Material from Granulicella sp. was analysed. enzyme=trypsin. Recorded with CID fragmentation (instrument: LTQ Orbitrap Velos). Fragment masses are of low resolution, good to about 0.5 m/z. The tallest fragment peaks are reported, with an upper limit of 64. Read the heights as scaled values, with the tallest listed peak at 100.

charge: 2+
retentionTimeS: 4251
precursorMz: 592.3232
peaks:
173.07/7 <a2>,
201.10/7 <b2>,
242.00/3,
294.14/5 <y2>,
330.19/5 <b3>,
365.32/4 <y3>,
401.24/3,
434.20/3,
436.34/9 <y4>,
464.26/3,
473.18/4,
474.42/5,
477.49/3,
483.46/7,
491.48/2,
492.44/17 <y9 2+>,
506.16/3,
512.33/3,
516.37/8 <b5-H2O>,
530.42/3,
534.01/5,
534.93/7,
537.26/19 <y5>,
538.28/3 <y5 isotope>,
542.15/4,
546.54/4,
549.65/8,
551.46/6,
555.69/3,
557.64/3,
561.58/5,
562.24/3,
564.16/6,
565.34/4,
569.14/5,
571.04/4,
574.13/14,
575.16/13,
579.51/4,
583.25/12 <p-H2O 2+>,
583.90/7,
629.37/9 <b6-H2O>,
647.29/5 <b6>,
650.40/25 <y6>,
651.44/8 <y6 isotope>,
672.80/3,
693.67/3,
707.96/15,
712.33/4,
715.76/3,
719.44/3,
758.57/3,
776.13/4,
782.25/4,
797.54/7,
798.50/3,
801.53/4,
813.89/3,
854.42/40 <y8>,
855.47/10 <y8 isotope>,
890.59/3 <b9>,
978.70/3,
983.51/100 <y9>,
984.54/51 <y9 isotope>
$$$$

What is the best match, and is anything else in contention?
TVEGFLTAAFK
Certainty: firm